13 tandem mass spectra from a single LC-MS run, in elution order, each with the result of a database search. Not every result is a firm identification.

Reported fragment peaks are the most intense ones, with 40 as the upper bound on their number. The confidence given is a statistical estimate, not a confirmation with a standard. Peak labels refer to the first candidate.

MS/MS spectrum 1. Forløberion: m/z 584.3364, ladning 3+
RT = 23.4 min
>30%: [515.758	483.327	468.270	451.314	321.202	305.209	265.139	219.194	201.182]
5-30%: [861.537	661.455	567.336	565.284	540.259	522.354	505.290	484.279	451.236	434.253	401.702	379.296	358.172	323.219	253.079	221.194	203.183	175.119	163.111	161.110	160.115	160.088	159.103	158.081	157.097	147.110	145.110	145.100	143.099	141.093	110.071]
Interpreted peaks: y1 = 451.314 | y2 = 522.354 | b5 2+ = 401.702 | b6 2+ = 451.236 | b7 2+ = 515.758 | imm(H) = 110.071 | tag ion = 305.209
Rank 1: [iTRAQ8plex]-SHTGDVEVVAK[iTRAQ8plex] as its M+1 isotope (prob. 0.99)
Mods: an iTRAQ 8-plex tag on the N-terminus and an iTRAQ 8-plex tag on K11
Chemical formula: C62[13C]14H128N20[15N]2O24
Source protein: Putative inositol monophosphatase 3 (C7M84_005128, A0A423TIS8)
Residues whose order the peaks leave open: S1-D5

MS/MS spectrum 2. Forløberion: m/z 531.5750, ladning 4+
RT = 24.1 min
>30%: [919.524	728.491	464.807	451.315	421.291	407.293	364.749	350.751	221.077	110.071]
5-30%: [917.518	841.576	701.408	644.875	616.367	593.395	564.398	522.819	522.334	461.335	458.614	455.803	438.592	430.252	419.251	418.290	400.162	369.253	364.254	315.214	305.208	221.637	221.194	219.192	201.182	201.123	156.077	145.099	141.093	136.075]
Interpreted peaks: y1 = 451.315 | y3 = 593.395 | b1 2+ = 221.637 | b5 2+ = 616.367 | b6 2+ = 644.875 | b6 3+ = 430.252 | b7 2+ = 701.408 | imm(H) = 110.071
Rank 1: [iTRAQ8plex]-HLK[iTRAQ8plex]EDGIQAAK[iTRAQ8plex] as its M+1 isotope (prob. 0.99)
Mods: an iTRAQ 8-plex tag on the N-terminus, an iTRAQ 8-plex tag on K3 and an iTRAQ 8-plex tag on K11
Chemical formula: C73[13C]21H160N25[15N]3O26
Source protein: Gnao (A0A6J3U777)
Residues whose order the peaks leave open: L2-D5

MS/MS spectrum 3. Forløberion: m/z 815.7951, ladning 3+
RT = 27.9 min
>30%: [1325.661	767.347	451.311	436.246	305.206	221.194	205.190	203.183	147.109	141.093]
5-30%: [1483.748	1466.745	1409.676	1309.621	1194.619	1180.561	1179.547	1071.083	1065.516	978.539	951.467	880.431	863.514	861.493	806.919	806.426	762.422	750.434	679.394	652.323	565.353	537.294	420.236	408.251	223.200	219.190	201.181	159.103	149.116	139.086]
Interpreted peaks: y1 = 451.311 | b1 = 420.236 | b5 = 762.422 | b6 = 861.493
Rank 1: [iTRAQ8plex]-DGTIAVGGEVNK[iTRAQ8plex]EDK[iTRAQ8plex] as its M+1 isotope (prob. 0.60)

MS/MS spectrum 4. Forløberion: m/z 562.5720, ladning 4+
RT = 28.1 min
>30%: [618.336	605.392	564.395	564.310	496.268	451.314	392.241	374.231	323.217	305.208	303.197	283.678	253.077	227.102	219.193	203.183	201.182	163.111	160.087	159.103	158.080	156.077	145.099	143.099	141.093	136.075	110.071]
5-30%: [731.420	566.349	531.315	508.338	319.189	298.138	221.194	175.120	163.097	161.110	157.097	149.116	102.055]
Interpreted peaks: y1 = 451.314 | y2 = 508.338 | y3 = 605.392 | y3 2+ = 303.197 | b1 = 392.241 | b3 = 618.336 | b4 = 731.420 | imm(E) = 102.055 | imm(Y) = 136.075 | tag ion = 305.208
Rank 1: [iTRAQ8plex]-SPEIEGEYK[iTRAQ8plex]PGK[iTRAQ8plex] as its M+1 isotope (prob. 0.99)
Mods: an iTRAQ 8-plex tag on the N-terminus, an iTRAQ 8-plex tag on K9 and an iTRAQ 8-plex tag on K12
Chemical formula: C80[13C]21H164N23[15N]3O30
Residues whose order the peaks leave open: P2-E3, E5-K9

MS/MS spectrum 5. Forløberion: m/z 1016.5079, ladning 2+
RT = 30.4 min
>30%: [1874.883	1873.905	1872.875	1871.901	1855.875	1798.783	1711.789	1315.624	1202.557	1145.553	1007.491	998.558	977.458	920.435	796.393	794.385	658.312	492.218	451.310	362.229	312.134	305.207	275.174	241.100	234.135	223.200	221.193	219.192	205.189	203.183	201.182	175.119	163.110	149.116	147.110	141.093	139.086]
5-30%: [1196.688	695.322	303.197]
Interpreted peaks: y1 = 175.119 | y6 = 695.322 | y8 = 920.435 | y9 = 977.458 | y11 = 1145.553 | y12 = 1202.557 | y13 = 1315.624 | y13 2+ = 658.312 | b1 = 362.229 | parent-H2O 2+ = 1007.491
Rank 1: [iTRAQ8plex]-GP[Oxidation]AGNP[Oxidation]GPAGPQGFQGMR (prob. 0.35)

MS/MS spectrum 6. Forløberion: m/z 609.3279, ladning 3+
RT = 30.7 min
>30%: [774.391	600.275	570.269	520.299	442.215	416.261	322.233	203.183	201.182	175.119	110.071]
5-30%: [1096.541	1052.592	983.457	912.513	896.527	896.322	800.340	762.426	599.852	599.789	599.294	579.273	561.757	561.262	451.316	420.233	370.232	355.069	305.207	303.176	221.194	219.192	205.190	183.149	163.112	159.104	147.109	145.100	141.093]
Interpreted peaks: y1 = 175.119 | y8 = 983.457 | y9 = 1096.541 | b2 = 520.299 | imm(H) = 110.071
Rank 1: [iTRAQ8plex]-TNPILDEQHEGIR (prob. 0.50)

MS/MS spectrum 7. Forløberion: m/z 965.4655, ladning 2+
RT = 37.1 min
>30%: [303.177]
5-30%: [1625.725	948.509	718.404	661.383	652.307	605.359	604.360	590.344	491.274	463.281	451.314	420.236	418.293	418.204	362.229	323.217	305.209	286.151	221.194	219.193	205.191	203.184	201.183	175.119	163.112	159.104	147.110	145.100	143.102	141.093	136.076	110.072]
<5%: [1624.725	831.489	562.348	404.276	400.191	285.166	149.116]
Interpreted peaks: y1 = 175.119 | y2 = 303.177 | y3 = 418.204 | b2 = 491.274 | b3 = 590.344 | b4 = 661.383 | b5 = 718.404 | b6 = 831.489 | y2-H2O = 285.166 | y2-NH3 = 286.151 | y3-H2O = 400.191 | a2 = 463.281 | a3 = 562.348
Rank 1: [iTRAQ8plex]-GEVAGLC[Carbamidomethyl]GTFTDN[Deamidated]QR (prob. 0.99)
Mods: an iTRAQ 8-plex tag on the N-terminus, carbamidomethylation on C7 and deamidation on N13
Chemical formula: C73[13C]7H128N23[15N]O29S
Source protein: Hemocytin (C7M84_019117, A0A3R7QC43)
Residues whose order the peaks leave open: G1-E2, C7-D12

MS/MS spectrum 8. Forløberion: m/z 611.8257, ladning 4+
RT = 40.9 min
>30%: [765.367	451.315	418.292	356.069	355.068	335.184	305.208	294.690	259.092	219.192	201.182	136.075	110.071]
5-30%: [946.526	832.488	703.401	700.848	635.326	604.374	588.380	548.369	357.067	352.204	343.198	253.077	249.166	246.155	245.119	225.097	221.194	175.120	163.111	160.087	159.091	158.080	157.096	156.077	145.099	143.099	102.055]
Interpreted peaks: y1 = 451.315 | y2 = 588.380 | y2 2+ = 294.690 | y3 = 703.401 | y3 2+ = 352.204 | b1 = 418.292 | b2 = 604.374 | b4 = 832.488 | b5 = 946.526 | b8 2+ = 635.326 | b9 2+ = 700.848 | b10 2+ = 765.367 | imm(E) = 102.055 | imm(H) = 110.071 | imm(W) = 159.091
Rank 1: [iTRAQ8plex]-LWLDNHGEMEIVN[Deamidated]HK[iTRAQ8plex] (prob. 0.90)
Mods: an iTRAQ 8-plex tag on the N-terminus, deamidation on N13 and an iTRAQ 8-plex tag on K15
Chemical formula: C95[13C]14H170N28[15N]2O31S
Source protein: Oxysterol-binding protein 1 (C7M84_021838, A0A423S907)
Residues whose order the peaks leave open: L3-D4, H6-E8, I11-V12

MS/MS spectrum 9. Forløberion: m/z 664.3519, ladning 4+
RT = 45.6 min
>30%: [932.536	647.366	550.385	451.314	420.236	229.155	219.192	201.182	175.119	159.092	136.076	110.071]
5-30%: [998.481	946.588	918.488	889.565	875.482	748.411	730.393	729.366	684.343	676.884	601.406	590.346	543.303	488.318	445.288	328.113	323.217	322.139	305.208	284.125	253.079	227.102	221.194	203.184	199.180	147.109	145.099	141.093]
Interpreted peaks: y1 = 175.119 | y9 2+ = 676.884 | b1 = 420.236 | b3 = 590.346 | b4 = 647.366 | b6 = 875.482 | imm(W) = 159.092
Rank 1: [iTRAQ8plex]-DVAGIDPDDVWNASSSLK[iTRAQ8plex]R as its M+1 isotope (prob. 0.65); or [iTRAQ8plex]-DVAGIDPDDVWN[Deamidated]ASSSLK[iTRAQ8plex]R (prob. 0.10)
A deamidated peptide is hard to tell from a heavier isotope of the unmodified one.

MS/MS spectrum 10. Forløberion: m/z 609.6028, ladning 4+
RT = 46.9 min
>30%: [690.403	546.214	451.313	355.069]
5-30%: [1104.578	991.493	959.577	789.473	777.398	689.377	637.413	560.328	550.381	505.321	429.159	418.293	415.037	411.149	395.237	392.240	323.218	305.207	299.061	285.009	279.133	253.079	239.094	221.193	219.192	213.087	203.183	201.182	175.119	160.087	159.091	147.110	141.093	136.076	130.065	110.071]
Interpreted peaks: y1 = 451.313 | y2 = 550.381 | y3 = 637.413 | y10 2+ = 689.377 | b1 = 392.240 | b2 = 505.321 | b4 = 690.403 | b5 = 789.473 | b7 = 959.577 | internal PDN[Deamidated]T = 429.159
Rank 1: [iTRAQ8plex]-SIGQVLGVPDN[Deamidated]TVNVSVK[iTRAQ8plex] (prob. 0.45); or [iTRAQ8plex]-SIGQVLGVPDNTVN[Deamidated]VSVK[iTRAQ8plex] (prob. 0.40)
Source protein: Uncharacterized protein (C7M84_017302, A0A3R7PFG6)

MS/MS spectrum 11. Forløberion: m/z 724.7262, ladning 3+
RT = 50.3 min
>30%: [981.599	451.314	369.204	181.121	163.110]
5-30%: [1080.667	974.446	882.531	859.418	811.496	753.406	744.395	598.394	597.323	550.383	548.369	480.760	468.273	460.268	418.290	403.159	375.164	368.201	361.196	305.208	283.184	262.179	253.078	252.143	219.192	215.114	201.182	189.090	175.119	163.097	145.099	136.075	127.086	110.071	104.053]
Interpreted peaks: y1 = 451.314 | y2 = 548.369 | y9 2+ = 597.323 | imm(M) = 104.053
Rank 1: [iTRAQ8plex]-AMAEAVTMVADGTAPK[iTRAQ8plex] as its M+1 isotope (prob. 0.40)

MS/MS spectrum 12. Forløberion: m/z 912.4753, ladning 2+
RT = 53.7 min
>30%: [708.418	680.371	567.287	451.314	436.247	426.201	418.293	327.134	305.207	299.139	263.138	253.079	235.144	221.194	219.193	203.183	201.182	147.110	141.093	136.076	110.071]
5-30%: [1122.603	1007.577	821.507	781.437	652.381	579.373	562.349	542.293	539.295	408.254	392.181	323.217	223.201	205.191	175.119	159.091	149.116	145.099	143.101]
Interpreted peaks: y1 = 451.314 | y2 = 579.373 | y3 = 708.418 | y4 = 821.507 | y5 = 1007.577 | y6 = 1122.603 | b2 = 263.138 | b3 = 426.201 | y2-NH3 = 562.349 | a2 = 235.144 | internal YLD = 392.181 | imm(Y) = 136.076 | imm(W) = 159.091
Rank 1: VYYYLDWIEQK[iTRAQ8plex] (prob. 0.99)
Mods: an iTRAQ 8-plex tag on K11
Chemical formula: C82[13C]7H126N17[15N]O23
Residues whose order the peaks leave open: V1-Y2, Y4-L5

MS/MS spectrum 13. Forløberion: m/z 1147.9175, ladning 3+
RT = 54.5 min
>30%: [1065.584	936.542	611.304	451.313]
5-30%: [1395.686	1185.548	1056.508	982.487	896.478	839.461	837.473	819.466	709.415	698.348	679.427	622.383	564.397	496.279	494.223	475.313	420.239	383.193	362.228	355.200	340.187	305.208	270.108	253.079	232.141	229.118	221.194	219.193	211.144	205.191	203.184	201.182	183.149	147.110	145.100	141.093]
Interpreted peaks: y1 = 451.313 | y2 = 564.397 | y3 = 679.427 | y4 = 839.461 | y5 = 896.478 | y6 = 1056.508 | y7 = 1185.548 | y9 = 1395.686 | y9 2+ = 698.348 | b1 = 362.228 | b2 = 475.313 | b3 = 622.383 | b4 = 709.415 | b5 = 837.473 | b6 = 936.542 | b7 = 1065.584 | b5-H2O = 819.466 | internal PL-CO = 183.149 | internal PL = 211.144 | internal VE = 229.118 | internal PN[Deamidated]G = 270.108 | internal PLE = 340.187 | internal PN[Deamidated]GI = 383.193 | internal PN[Deamidated]GIID = 611.304
Rank 1: [iTRAQ8plex]-GIFSQVEPN[Deamidated]GIIDLSGNPLEC[Carbamidomethyl]GC[Carbamidomethyl]DLK[iTRAQ8plex] (prob. 0.60); or [iTRAQ8plex]-GIFSQVEPNGIIDLSGN[Deamidated]PLEC[Carbamidomethyl]GC[Carbamidomethyl]DLK[iTRAQ8plex] (prob. 0.20)
These differ only in where the modification sits.
Source protein: Putative leucine-rich glioma-inactivated protein 1-like (C7M84_006289, A0A3R7MFS1)

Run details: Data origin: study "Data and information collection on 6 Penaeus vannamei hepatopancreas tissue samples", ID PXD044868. The sample was prepared from Penaeus vannamei. Hepatopancreas protein extraction, iTRAQ labelling of pooled subgroups (3 per group), LC-MS/MS on a Q Exactive HF. Sample conditions: material: hepatopancreas; treatment: white spot syndrome virus infection; time: 12 h post infection. The sample was digested using trypsin. The experiment used Q Exactive HF as its mass spectrometer.